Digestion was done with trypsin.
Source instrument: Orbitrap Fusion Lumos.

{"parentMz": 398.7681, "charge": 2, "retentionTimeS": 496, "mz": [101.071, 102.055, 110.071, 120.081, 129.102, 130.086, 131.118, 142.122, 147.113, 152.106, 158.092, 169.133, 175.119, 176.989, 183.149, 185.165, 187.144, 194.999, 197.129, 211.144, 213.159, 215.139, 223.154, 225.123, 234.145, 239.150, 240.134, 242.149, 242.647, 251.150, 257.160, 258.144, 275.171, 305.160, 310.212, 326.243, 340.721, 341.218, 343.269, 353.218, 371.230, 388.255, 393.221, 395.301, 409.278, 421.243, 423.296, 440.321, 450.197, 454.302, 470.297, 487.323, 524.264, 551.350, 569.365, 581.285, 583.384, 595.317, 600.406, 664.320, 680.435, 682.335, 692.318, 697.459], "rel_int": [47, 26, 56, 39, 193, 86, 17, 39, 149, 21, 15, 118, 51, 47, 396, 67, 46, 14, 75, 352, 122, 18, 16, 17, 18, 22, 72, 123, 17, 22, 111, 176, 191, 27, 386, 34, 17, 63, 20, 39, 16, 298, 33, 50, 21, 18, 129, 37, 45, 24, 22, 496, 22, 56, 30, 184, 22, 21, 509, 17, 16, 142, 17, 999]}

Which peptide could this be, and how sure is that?
VPLVLQK
How sure: confident, 99%
Other candidates: none found

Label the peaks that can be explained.
Imm-Q	101.071
y1-18	129.102
y1-17	130.086
y1	147.113
a2	169.133
int. PL-28	183.149
int. LV-28	185.165
b2	197.129
int. PL	211.144
int. LV	213.159
int. LQ	242.149
y2-18	257.160
y2-17	258.144
y2	275.171
b3	310.212
int. LVL	326.243
y6-17^2	340.721
int. VLQ	341.218
y3-17	371.230
y3	388.255
b4	409.278
int. PLVL	423.296
int. LVLQ	454.302
y4-17	470.297
y4	487.323
int. PLVLQ	551.350
y5-17	583.384
y5	600.406
y6-17	680.435
y6	697.459

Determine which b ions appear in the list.
b2, b3 and b4.

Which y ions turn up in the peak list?
y1, y2, y3, y4, y5 and y6.